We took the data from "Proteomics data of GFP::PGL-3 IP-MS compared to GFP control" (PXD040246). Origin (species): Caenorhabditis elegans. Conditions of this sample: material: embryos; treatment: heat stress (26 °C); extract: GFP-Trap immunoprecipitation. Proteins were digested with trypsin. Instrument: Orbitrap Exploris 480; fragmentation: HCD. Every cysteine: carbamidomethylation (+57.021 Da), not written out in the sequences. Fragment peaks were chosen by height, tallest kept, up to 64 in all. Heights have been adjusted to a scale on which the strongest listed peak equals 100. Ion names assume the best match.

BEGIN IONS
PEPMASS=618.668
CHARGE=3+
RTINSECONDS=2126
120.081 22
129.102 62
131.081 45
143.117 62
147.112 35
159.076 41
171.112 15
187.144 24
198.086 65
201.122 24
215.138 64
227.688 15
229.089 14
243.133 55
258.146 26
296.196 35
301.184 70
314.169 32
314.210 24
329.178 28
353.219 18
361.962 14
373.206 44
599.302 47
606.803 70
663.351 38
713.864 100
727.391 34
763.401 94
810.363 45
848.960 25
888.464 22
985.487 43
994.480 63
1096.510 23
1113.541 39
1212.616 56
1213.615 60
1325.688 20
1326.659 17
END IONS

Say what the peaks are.
147.112 = y1 +K, 373.206 = y3 +PE, 599.302 = y5 +PE, 727.391 = y6 +K, 985.487 = y8 +EE, 1113.541 = y9 +Q, 1212.616 = y10 +V, 606.803 = y10^2+, 1325.688 = y11 +I, 663.351 = y11^2+, 713.864 = y12^2+ +T, 763.401 = y13^2+ +V, 159.076 = b2 +AS, 329.178 = b4 +GI, 129.102 = y1-H2O, 258.146 = y2-H2O, 1096.510 = y9-NH3, 198.086 = b3-H2O, 131.081 = a2, 301.184 = a4, 143.117 = internal-GI-CO, 171.112 = internal-GI, 187.144 = internal-TI-CO, 201.122 = internal-VT, 215.138 = internal-TI, 1213.615 = y10 isotope

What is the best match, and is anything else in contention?
1) ASGIVTIVQEEKPEPEK [0.99]